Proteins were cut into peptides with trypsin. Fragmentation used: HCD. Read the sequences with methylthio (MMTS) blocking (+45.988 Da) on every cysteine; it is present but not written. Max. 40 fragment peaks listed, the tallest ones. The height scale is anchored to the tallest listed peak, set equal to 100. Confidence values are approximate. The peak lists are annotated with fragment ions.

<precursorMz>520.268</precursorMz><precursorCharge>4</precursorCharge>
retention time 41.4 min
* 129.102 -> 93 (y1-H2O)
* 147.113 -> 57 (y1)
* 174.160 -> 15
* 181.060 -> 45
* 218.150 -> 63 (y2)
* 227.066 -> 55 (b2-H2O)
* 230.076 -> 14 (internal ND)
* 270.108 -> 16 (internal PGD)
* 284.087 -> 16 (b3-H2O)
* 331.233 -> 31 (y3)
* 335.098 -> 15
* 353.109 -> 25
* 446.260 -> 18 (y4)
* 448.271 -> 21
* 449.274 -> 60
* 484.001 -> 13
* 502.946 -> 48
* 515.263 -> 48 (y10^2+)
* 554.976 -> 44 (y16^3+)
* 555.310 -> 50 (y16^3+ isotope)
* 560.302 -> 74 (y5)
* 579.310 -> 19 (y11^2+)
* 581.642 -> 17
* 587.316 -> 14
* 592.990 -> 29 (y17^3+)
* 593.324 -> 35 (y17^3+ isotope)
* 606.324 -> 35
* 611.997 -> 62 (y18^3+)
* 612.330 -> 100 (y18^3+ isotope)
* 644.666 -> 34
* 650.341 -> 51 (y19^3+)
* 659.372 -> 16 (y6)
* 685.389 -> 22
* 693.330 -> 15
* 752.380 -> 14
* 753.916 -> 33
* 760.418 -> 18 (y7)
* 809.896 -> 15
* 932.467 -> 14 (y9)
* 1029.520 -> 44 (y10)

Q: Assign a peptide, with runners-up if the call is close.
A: EDGNGIHVVKPGDTVNDIAK - very high, 99%

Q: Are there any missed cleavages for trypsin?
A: Missed sites: 0.

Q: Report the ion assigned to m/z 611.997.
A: That's y18^3+ at m/z 611.997, in other words the last 18 residues (GNGIHVVKPGDTVNDIAK), charge 3+.

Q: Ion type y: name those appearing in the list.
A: y1, y2, y3, y4, y5, y6, y7, y9, y10, y11, y16, y17, y18 and y19.